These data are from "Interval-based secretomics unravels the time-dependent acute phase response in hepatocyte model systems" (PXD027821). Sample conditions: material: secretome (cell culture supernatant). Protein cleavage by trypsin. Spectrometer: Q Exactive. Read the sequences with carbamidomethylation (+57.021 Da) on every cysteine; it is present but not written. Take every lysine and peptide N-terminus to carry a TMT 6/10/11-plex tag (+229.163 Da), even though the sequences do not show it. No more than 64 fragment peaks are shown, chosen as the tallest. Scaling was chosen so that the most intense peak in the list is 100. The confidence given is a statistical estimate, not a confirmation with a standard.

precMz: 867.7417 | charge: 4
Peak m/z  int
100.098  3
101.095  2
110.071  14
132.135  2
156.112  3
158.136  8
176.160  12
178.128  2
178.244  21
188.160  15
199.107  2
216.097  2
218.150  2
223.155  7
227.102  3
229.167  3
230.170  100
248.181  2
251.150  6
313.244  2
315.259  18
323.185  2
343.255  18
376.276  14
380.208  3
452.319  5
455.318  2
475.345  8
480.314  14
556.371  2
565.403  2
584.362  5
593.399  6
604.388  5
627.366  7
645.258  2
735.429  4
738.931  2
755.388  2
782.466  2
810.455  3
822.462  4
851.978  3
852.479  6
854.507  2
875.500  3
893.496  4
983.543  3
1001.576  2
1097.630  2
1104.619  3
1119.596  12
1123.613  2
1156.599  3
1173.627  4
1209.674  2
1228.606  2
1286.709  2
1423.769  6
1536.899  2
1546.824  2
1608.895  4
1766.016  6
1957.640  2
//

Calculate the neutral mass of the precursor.
The calculation (m/z − 1.00728) × 4 returns 3466.938 Da.

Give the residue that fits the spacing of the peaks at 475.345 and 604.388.
Gap 129.043: glutamate (E), residue mass 129.043.

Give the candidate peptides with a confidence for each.
IHIFNERPGKDPEKPEASMEVK
Est. probability: 99%
Could also be: n/a

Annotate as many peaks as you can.
110.07 (immonium H) | 230.17 (intact tag) | 315.26 (a1) | 343.26 (b1) | 376.28 (y1) | 452.32 (a2) | 475.35 (y2) | 480.31 (b2) | 565.40 (a3) | 584.36 (PEK internal) | 593.40 (b3) | 604.39 (y3) | 627.37 (PGKD internal) | 645.26 (PEASME internal) | 735.43 (y4) | 738.93 (y9++) | 810.46 (PEKPE internal) | 822.46 (y5) | 851.98 (y11++) | 854.51 (b5) | 893.50 (y6) | 1119.60 (y8) | 1766.02 (b11)

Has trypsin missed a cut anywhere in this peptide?
The count is 1, after K10.

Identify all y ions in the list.
y1, y2, y3, y4, y5, y6, y8, y9 and y11.